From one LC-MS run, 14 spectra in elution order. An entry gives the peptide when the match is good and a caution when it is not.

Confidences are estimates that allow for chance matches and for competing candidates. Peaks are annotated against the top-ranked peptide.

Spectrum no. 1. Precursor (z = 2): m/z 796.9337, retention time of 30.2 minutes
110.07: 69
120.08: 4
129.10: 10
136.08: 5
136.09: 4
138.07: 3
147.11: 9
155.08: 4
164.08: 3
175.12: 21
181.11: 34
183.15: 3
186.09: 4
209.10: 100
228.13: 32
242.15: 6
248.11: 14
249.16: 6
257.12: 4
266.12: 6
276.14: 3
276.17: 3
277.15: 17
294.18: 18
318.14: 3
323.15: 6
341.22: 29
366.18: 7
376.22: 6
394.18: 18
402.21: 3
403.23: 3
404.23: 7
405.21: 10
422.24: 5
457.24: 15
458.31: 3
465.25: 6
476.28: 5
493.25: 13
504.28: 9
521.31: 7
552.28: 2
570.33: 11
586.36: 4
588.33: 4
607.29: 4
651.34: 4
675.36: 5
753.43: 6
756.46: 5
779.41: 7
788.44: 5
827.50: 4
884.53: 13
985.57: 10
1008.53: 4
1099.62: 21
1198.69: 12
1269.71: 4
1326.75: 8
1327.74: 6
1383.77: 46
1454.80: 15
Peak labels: y1 +R = 175.12; y4 +GLI = 458.31; y5 +Q = 586.36; y7 +GI = 756.46; y8 +A = 827.50; y9 +G = 884.53; y10 +T = 985.57; y11 +N = 1099.62; y12 +V = 1198.69; y13 +A = 1269.71; y14 +G = 1326.75; y15 +G = 1383.77; y16 +A = 1454.80; b2 +HA = 209.10; b3 +G = 266.12; b4 +G = 323.15; b5 +A = 394.18; b6 +V = 493.25; b7 +N = 607.29; b3-H2O = 248.11; a2 = 181.11; a5 = 366.18; a6 = 465.25; int QG = 186.09; int GAV = 228.13; int IQ = 242.15; int AGGA = 257.12; imm H = 110.07
Best candidate: HAGGAVNTGAGIQGLIR selected as M+1 99%

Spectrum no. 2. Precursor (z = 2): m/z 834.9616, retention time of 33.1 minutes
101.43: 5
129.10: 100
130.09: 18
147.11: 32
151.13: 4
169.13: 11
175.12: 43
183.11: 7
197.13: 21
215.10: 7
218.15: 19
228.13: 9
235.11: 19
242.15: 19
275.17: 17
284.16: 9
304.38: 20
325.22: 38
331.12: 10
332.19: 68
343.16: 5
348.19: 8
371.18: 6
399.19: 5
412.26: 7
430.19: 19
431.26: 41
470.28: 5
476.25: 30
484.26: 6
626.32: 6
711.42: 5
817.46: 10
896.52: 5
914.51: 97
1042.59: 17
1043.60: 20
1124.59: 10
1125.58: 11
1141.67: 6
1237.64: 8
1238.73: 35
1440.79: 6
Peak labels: y1 +K = 147.11; y2 +A = 218.15; y3 +G = 275.17; y4 +G = 332.19; y5 +V = 431.26; y9 = 817.46; y10 +P = 914.51; y11 +K = 1042.59; y12 +V = 1141.67; y13 +P = 1238.73; y15 +DS = 1440.79; b3 +GAV = 228.13; b4 +D = 343.16; b5 +S = 430.19; b7 +PV = 626.32; b12 = 1124.59; y1-H2O = 129.10; y1-NH3 = 130.09; int PV-CO = 169.13; int PV = 197.13; int VD = 215.10; int SPV = 284.16; int PVK = 325.22; int PMAA = 371.18; int VDSP = 399.19; int SPVK = 412.26; int PMAAI = 484.26; y11 M+1 = 1043.60
Best candidate: GAVDSPVKPMAAIVGGAK selected as M+1 99%

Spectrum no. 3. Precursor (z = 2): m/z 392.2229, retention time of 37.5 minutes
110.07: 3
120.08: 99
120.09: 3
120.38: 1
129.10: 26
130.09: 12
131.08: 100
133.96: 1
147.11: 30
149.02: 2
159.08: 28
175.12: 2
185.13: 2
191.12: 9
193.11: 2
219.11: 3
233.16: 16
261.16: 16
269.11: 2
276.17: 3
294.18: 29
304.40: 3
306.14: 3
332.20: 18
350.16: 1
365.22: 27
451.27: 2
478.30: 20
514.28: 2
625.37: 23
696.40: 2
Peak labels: y1 +K = 147.11; y2 +F = 294.18; y3 +A = 365.22; y4 +L = 478.30; y5 +F = 625.37; y6 +A = 696.40; b2 +SA = 159.08; b3 +F = 306.14; y1-H2O = 129.10; y1-NH3 = 130.09; y2-H2O = 276.17; a2 = 131.08; int LA = 185.13; int AF-CO = 191.12; int AF = 219.11; int FL-CO = 233.16; int FL = 261.16; int AFL = 332.20; imm F = 120.08
Best candidate: SAFLAFK 99%

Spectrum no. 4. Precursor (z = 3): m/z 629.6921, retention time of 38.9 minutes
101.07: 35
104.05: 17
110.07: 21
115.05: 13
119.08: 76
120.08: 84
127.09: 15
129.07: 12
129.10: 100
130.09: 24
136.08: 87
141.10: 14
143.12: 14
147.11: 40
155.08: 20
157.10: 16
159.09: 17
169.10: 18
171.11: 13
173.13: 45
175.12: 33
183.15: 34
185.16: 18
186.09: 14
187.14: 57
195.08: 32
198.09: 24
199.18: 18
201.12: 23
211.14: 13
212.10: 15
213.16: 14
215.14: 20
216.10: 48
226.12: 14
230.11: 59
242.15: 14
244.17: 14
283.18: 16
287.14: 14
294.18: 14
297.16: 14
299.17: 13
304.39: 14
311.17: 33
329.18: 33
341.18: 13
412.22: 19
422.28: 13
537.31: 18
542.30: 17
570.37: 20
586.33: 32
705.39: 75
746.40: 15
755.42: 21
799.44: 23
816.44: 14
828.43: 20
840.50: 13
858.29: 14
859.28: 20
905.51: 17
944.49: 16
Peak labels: y1 +K = 147.11; y2 +F = 294.18; y3 +K = 422.28; y4 +D = 537.31; y6 +PA = 705.39; y8 +TV = 905.51; b1 +(carb)-A = 115.05; b2 +T = 216.10; b3 +L = 329.18; b10++ = 542.30; y1-H2O = 129.10; y1-NH3 = 130.09; b2-H2O = 198.09; b3-H2O = 311.17; int PDK = 341.18; int PADK = 412.22; imm F = 120.08
Best candidate: (carb)-ATLVTPDKLTVPADKFK 85%; else other 15%

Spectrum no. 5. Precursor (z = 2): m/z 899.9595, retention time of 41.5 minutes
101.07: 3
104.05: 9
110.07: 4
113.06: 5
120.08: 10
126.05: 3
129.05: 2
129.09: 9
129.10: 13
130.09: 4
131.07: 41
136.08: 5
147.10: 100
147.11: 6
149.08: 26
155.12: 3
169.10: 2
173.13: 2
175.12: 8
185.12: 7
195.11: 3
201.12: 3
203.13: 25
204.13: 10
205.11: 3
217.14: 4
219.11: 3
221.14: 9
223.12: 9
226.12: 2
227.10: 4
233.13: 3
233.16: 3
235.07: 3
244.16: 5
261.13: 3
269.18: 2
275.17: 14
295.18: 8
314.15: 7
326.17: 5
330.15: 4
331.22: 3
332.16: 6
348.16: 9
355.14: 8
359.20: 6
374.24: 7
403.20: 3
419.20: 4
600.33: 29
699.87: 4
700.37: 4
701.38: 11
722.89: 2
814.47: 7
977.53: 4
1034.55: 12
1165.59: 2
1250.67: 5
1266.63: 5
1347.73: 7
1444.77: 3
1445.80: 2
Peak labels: y1 +K = 147.11; y2 +G = 204.13; y3 +A = 275.17; y4 +V = 374.24; y6 +PE = 600.33; y7 +T = 701.38; y8 +I = 814.47; y9 +Y = 977.53; y10 +G = 1034.55; y11 +M = 1165.59; y12 +T = 1266.63; b2 +IS = 201.12; b3 +M(ox) = 348.16; y1-H2O = 129.10; y1-NH3 = 130.09; b3-H2O = 330.15; b7-CH4SO = 700.37; a2 = 173.13; int PEV = 326.17; int M(ox)LA = 332.16; int SM(ox)LA = 419.20; imm M = 104.05; imm Y = 136.08
Best candidate: ISM(ox)LATMGYITPEVAGK selected as M+1 98%

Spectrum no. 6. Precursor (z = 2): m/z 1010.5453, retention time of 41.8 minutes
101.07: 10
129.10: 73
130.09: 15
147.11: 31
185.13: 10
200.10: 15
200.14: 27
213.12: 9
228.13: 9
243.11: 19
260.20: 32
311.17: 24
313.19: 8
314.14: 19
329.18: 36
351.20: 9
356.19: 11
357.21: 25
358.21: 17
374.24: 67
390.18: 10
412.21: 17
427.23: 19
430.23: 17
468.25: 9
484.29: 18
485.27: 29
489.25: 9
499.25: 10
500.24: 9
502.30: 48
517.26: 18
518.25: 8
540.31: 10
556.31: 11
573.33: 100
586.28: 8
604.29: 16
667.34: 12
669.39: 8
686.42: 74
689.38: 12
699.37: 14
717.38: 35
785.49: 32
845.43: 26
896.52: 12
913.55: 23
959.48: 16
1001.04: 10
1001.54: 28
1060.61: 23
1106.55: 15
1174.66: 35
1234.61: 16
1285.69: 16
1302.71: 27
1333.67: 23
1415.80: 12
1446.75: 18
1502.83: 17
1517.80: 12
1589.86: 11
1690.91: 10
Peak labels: y1 +K = 147.11; y2 +L = 260.20; y3 +N = 374.24; y4 +Q = 502.30; y5 +A = 573.33; y6 +L = 686.42; y7 +V = 785.49; y8 +Q = 913.55; y9 +F = 1060.61; y10 +N = 1174.66; y11 +Q = 1302.71; y12 +L = 1415.80; y13 +S = 1502.83; y14 +S = 1589.86; y15 +T = 1690.91; b2 +KA = 200.14; b3 +E = 329.18; b4 +T = 430.23; b5 +S = 517.26; b6 +S = 604.29; b7 +L = 717.38; b8 +Q = 845.43; b9 +N = 959.48; b10 +F = 1106.55; b11 +Q = 1234.61; b12 +V = 1333.67; b12++ = 667.34; b13 +L = 1446.75; b14 +A = 1517.80; y1-H2O = 129.10; y1-NH3 = 130.09; y3-NH3 = 357.21; y4-H2O = 484.29; y4-NH3 = 485.27; y5-NH3 = 556.31; y6-NH3 = 669.39; y8-NH3 = 896.52; y11-NH3 = 1285.69; b3-H2O = 311.17; b5-H2O = 499.25; b5-NH3 = 500.24; b6-H2O = 586.28; b7-H2O = 699.37; a7 = 689.38; parent-H2O++ = 1001.04; parent-NH3++ = 1001.54; int LA = 185.13; int AQ = 200.10; int QV = 228.13; int QN = 243.11; int LAQ = 313.19; int AQN = 314.14; int LQN = 356.19; int QNF = 390.18; int LAQN = 427.23; int NFQV = 489.25; imm Q = 101.07
Best candidate: KAETSSLQNFQVLAQNLK selected as M+1 98%

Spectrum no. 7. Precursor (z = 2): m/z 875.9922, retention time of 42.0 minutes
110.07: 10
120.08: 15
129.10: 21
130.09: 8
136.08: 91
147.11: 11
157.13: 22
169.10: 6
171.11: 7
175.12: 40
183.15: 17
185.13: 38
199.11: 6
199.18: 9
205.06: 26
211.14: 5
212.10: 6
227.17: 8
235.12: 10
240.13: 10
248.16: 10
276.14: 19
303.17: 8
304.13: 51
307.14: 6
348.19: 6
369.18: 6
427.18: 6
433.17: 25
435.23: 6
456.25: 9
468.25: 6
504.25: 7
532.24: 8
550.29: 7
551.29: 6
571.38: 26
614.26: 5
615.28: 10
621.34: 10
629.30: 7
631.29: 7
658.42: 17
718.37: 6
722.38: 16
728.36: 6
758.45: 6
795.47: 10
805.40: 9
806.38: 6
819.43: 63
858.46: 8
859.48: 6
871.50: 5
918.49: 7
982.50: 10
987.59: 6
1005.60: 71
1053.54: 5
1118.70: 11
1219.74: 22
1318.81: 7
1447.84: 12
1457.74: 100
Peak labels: y1 +K = 147.11; y2 +T = 248.16; y5 +PLL = 571.38; y6 +S = 658.42; y7 +H = 795.47; y9 +PI = 1005.60; y10 +I = 1118.70; y11 +T = 1219.74; y12 +V = 1318.81; y13 +E = 1447.84; b2 +M(ox)G = 205.06; b3 +V = 304.13; b4 +E = 433.17; b5 +V = 532.24; y1-H2O = 129.10; y1-NH3 = 130.09; y9-H2O = 987.59; b3-CH4SO = 240.13; b4-CH4SO = 369.18; b5-CH4SO = 468.25; b6-H2O = 615.28; b7-H2O = 728.36; a3 = 276.14; a5 = 504.25; int PIHS = 435.23; imm H = 110.07
Best candidate: M(ox)GVEVTIPIHSPLLTK 99%

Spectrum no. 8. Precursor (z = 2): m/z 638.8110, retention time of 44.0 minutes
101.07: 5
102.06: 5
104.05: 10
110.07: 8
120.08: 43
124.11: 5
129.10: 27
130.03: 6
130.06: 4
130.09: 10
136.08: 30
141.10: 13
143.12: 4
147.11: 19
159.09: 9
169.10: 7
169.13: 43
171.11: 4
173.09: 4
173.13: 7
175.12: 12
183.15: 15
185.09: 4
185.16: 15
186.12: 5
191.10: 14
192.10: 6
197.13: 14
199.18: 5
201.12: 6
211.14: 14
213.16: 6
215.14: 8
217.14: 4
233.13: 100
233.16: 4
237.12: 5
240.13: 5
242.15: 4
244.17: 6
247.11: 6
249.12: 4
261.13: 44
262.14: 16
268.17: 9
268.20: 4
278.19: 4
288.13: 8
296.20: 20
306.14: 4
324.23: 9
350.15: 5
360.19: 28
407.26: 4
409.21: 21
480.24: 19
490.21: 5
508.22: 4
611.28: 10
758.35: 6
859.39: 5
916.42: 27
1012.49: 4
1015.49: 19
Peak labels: y1 +K = 147.11; y2 +D = 262.14; y3 +F = 409.21; y4 +A = 480.24; y5 +M = 611.28; y5++ = 306.14; y6 +F = 758.35; y7 +T = 859.39; y8 +G = 916.42; y9 +V = 1015.49; b2 +M(ox)L = 261.13; b3 +V = 360.19; y1-H2O = 129.10; y1-NH3 = 130.09; b2-CH4SO = 197.13; b3-CH4SO = 296.20; a2 = 233.13; int LV-CO = 185.16; int LV = 213.16; int TF = 249.12; int FMA = 350.15; imm M = 104.05; imm F = 120.08
Best candidate: M(ox)LVGTFMAFDK selected as M+1 99%

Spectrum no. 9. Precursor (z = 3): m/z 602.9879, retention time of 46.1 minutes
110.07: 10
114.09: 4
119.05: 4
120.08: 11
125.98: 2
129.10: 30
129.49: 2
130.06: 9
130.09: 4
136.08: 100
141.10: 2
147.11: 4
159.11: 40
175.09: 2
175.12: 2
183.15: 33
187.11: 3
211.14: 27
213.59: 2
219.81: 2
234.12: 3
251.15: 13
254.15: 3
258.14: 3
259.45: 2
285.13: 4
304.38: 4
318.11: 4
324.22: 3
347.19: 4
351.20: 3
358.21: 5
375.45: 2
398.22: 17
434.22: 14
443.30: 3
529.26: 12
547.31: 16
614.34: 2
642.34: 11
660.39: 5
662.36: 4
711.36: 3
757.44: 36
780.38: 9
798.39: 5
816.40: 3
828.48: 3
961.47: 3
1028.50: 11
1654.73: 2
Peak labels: none made
Best candidate: no confident match

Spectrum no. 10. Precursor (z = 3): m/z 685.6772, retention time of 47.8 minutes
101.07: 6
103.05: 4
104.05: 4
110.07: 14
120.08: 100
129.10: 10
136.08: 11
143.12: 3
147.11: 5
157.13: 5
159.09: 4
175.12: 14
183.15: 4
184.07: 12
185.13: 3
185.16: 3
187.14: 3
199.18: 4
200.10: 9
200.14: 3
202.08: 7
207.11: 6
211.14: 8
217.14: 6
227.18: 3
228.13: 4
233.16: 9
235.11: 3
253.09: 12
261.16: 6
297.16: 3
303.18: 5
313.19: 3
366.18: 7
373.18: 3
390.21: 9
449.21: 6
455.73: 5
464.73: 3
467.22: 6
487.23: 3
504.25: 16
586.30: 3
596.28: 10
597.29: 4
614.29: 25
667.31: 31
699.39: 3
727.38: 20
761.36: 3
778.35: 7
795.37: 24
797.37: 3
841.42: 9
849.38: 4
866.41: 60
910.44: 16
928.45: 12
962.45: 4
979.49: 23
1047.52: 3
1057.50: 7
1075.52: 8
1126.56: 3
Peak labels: y1 +R = 175.12; y3 +GA = 303.18; y4 +S = 390.21; y5 +N = 504.25; y6 +Y = 667.31; y7 +Q = 795.37; y8 +A = 866.41; y9 +I = 979.49; y10 +F = 1126.56; b2 +HD = 253.09; b3 +I = 366.18; b4 +T = 467.22; b5 +F = 614.29; b6 +I = 727.38; b7 +N = 841.42; b8 +S = 928.45; b8++ = 464.73; b9 +F = 1075.52; y4-NH3 = 373.18; y5-NH3 = 487.23; y7-NH3 = 778.35; y8-NH3 = 849.38; y9-NH3 = 962.45; b4-H2O = 449.21; b5-H2O = 596.28; b8-H2O = 910.44; b8-H2O++ = 455.73; b9-H2O = 1057.50; a9 = 1047.52; int IA-CO = 157.13; int NS-H2O = 184.07; int IA = 185.13; int AQ = 200.10; int IN-CO = 200.14; int NS = 202.08; int SF-CO = 207.11; int IN = 228.13; int FI-CO = 233.16; int SF = 235.11; int FI = 261.16; int IAQ = 313.19; imm Q = 101.07; imm H = 110.07; imm F = 120.08; imm Y = 136.08
Best candidate: HDITFINSFIAQYNSGAR selected as M+1 99%

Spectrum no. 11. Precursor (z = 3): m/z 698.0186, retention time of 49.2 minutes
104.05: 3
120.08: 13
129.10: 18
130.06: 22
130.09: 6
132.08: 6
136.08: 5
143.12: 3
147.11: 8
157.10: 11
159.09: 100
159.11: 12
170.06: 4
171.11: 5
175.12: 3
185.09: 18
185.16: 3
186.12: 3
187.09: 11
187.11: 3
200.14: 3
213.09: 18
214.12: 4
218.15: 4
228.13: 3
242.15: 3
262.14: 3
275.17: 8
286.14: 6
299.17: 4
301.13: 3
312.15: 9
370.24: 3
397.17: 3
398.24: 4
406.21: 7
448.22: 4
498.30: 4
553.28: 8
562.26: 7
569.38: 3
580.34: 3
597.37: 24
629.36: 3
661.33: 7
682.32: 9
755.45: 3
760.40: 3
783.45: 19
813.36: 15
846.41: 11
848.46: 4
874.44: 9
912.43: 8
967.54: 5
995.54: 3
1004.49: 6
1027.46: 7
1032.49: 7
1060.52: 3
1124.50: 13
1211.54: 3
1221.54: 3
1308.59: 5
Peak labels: y1 +K = 147.11; y2 +A = 218.15; y3 +G = 275.17; y4 +M = 406.21; y5 +F = 553.28; y6 +E = 682.32; y7 +M = 813.36; y8 +V = 912.43; y9 +D = 1027.46; y10 +P = 1124.50; y11 +S = 1211.54; y12 +P = 1308.59; b2 +KA = 200.14; b4 +GI = 370.24; b5 +Q = 498.30; b6 +V = 597.37; b7 +W = 783.45; b9 +PS = 967.54; y1-H2O = 129.10; y1-NH3 = 130.09; b3-H2O++ = 120.08; b6-NH3 = 580.34; a6 = 569.38; a7 = 755.45; int GI-CO = 143.12; int PS-CO = 157.10; int GI = 171.11; int PS = 185.09; int PD = 213.09; int QV = 228.13; int IQ = 242.15; int GIQ = 299.17; int PDV = 312.15; int PSPD = 397.17; int GIQV = 398.24; imm M = 104.05; imm W = 159.09
Best candidate: KAGIQVWPSPDVMEFMGAK selected as M+1 99%

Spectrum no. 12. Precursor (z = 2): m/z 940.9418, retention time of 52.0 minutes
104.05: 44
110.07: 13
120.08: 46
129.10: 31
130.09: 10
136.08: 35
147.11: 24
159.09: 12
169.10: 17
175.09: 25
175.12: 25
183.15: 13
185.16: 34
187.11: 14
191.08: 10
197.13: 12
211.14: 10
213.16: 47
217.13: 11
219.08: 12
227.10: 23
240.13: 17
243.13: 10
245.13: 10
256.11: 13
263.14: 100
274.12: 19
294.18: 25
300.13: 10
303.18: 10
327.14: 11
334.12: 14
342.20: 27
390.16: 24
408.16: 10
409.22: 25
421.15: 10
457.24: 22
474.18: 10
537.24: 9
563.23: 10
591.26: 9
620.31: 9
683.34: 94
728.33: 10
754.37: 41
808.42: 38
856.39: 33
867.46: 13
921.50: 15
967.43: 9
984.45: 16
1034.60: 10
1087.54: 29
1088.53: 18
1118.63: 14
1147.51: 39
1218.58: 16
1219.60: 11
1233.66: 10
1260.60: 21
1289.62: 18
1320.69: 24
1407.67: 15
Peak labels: y1 +K = 147.11; y2 +F = 294.18; y3 +Y = 457.24; y5 +PE = 683.34; y6 +A = 754.37; y7 +I = 867.46; y9 +GY = 1087.54; y10 +M = 1218.58; y11 +A = 1289.62; b2 +VS = 187.11; b5 +MW(ox)A = 591.26; y1-H2O = 129.10; y1-NH3 = 130.09; b2-H2O = 169.10; b3-H2O = 300.13; int PEY = 390.16; int SMW(ox) = 421.15; int PEYF = 537.24; imm M = 104.05; imm F = 120.08; imm Y = 136.08; imm W = 159.09
Best candidate: VSMW(ox)AAMGYIAPEYFK selected as M+1 95%

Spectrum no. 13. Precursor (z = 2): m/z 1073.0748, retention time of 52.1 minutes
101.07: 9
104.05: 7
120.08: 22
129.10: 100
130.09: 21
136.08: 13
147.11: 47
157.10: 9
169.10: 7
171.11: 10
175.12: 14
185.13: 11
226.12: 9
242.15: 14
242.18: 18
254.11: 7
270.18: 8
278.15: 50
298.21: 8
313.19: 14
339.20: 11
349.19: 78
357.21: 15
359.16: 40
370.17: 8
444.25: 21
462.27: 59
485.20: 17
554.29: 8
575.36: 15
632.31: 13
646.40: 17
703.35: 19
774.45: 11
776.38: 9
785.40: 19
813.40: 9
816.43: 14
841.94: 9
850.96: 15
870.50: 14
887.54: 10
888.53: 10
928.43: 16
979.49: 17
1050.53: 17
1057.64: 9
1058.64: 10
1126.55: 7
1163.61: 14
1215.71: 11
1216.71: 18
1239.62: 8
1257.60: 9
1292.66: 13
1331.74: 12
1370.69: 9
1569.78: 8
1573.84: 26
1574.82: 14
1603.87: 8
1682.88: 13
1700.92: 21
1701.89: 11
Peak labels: y1 +K = 147.11; y2 +M = 278.15; y3 +A = 349.19; y4 +I = 462.27; y5 +I = 575.36; y6 +A = 646.40; y7 +Q = 774.45; y8 +L = 887.54; y10 +GL = 1057.64; y12 +GT = 1215.71; b2 +LK = 242.18; b3 +D = 357.21; b4 +S = 444.25; b8 = 813.40; b9 +N(deam) = 928.43; y1-H2O = 129.10; y1-NH3 = 130.09; y17-NH3 = 1682.88; y17-NH3++ = 841.94; b3-H2O = 339.20; b16-NH3++ = 776.38; int GL = 171.11; int AI = 185.13; int LQ = 242.15; int AII = 298.21; int LQA = 313.19; int PGSQ = 370.17; int PGSQN(deam) = 485.20; imm Q = 101.07; imm M = 104.05; y8 M+1 = 888.53; y10 M+1 = 1058.64; y12 M+1 = 1216.71
Best candidate: LKDSPGSQN(deam)GTGLLQAIIAMK selected as M+2 90%

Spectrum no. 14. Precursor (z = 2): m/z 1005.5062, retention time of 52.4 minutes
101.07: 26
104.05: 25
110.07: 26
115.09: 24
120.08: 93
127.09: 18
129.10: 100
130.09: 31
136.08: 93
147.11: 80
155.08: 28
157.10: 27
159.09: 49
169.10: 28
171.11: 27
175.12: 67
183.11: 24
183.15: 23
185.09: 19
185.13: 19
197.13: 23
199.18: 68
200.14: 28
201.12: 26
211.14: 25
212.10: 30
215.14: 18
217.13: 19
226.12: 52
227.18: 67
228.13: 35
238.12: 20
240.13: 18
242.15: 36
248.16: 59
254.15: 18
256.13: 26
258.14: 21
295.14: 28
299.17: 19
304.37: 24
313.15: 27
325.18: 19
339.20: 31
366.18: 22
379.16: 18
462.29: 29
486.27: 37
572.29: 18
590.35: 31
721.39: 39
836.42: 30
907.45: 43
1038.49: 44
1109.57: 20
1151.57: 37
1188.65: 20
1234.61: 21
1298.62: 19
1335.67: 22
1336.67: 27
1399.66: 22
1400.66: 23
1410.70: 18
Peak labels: y1 +K = 147.11; y2 +T = 248.16; y4 +TI = 462.29; y6 +GA = 590.35; y7 +M = 721.39; y8 +D = 836.42; y9 +A = 907.45; y10 +M = 1038.49; y11 +L = 1151.57; y12 +M(ox) = 1298.62; y13 +T = 1399.66; b2 +IL = 227.18; y1-H2O = 129.10; y1-NH3 = 130.09; y12-CH4SO = 1234.61; a2 = 199.18; int AGP = 226.12; int PSA-H2O = 238.12; int LAG = 242.15; int PSA = 256.13; int AGPS = 313.15; int LAGP = 339.20; imm M = 104.05; y13 M+1 = 1400.66
Best candidate: ILAGPSATM(ox)LMADMGATITK selected as M+1 99%

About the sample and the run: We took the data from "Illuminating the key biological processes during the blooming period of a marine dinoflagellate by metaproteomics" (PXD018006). The sample material stems from Prorocentrum donghaiense. The sample: material: cells (field phytoplankton); setting: coastal sea, dinoflagellate bloom area; extract: tryptic peptides, high-pH reversed-phase fraction. The peptides result from digestion with trypsin. Peptides were fragmented with HCD and the spectra were recorded on Q Exactive HF.